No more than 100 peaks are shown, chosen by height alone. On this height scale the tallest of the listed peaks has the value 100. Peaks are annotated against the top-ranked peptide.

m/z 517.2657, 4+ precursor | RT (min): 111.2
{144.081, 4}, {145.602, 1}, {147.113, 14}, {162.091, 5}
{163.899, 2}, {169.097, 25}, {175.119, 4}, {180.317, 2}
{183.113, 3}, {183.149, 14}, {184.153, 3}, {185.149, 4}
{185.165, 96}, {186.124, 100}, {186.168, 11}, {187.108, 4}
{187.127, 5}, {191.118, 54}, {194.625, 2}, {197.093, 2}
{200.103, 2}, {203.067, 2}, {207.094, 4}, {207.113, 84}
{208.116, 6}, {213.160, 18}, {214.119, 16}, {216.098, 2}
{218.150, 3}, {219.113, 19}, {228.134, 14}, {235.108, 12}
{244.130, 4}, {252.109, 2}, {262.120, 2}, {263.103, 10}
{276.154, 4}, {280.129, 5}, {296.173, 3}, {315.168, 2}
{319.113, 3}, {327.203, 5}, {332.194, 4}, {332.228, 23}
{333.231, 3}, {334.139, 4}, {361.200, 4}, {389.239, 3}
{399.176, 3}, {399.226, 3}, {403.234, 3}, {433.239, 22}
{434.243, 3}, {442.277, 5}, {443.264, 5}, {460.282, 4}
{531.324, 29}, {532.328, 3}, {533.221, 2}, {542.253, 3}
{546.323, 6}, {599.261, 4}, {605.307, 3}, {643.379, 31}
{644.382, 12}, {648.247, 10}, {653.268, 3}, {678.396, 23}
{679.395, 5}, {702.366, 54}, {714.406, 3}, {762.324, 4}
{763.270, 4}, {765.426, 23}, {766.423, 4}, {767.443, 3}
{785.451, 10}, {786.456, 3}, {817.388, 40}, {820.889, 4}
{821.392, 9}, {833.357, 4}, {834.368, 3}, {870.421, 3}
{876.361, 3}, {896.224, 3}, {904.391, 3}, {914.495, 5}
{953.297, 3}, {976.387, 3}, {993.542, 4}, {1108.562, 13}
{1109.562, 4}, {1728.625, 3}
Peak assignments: 147.113 [y1 +K], 332.228 [y2 +K[+57.0215]], 460.282 [y3 +Q], 531.324 [y4 +A], 678.396 [y5 +F], 765.426 [y6 +S], 993.542 [y8 +DL], 1108.562 [y9 +D], 820.889 [y14++], 870.421 [y15++ +V], 213.160 [b2 +VI], 327.203 [b3 +N], 442.277 [y3-H2O], 443.264 [y3-NH3], 185.165 [a2], 186.168 [a2 M+1], 333.231 [y2 M+1], 532.328 [y4 M+1], 679.395 [y5 M+1], 766.423 [y6 M+1], 1109.562 [y9 M+1]
Proposed peptide: VINVDSSDKDDLSFAQK[+57.0215]K
Certainty: 0.80
Lower-ranked matches: VINVDSSDKDDLSFAQKK[+57.0215] - 0.10

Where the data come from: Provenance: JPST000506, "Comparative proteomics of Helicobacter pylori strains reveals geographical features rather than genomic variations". Conditions of this sample: organism: Helicobacter pylori. The proteins underwent trypsin digestion.